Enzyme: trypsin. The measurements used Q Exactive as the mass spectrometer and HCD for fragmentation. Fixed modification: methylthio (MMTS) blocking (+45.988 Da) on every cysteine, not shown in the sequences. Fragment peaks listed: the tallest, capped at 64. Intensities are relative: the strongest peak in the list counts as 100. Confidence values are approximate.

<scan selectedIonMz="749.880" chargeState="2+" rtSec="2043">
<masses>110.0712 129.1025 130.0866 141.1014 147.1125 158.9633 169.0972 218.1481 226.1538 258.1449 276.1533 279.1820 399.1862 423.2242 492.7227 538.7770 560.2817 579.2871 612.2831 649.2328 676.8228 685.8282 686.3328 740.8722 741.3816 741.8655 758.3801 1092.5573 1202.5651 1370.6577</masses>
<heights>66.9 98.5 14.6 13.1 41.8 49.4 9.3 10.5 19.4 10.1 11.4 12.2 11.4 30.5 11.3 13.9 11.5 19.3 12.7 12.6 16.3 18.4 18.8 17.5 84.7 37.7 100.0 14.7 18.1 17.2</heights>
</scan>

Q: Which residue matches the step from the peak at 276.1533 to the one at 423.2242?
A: gap=147.0709; residue=phenylalanine (F); residue mass=147.0684

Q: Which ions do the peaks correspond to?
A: 147.1125 y1, 276.1533 y2, 423.2242 y3, 560.2817 y4, 758.3801 y6, 1202.5651 y10, 1370.6577 y12, 685.8282 y12 2+, 226.1538 b2, 741.3816 b7, 538.7770 b10 2+, 676.8228 b12 2+, 129.1025 y1-H2O, 130.0866 y1-NH3, 258.1449 y2-H2O, 279.1820 b3-H2O, 740.8722 precursor-H2O 2+, 141.1014 PA-CO internal, 169.0972 PA internal, 399.1862 PATE internal, 110.0712 imm. H, 686.3328 y12 2+ iso1

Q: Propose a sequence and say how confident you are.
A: KPATEVDPTHFEK - 99%

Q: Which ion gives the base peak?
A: The peak at m/z 758.3801 belongs to y6, i.e. the last 6 residues (PTHFEK), charge 1+.

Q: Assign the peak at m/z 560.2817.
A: Assignment for m/z 560.2817: y4, i.e. the last 4 residues (HFEK), charge 1+.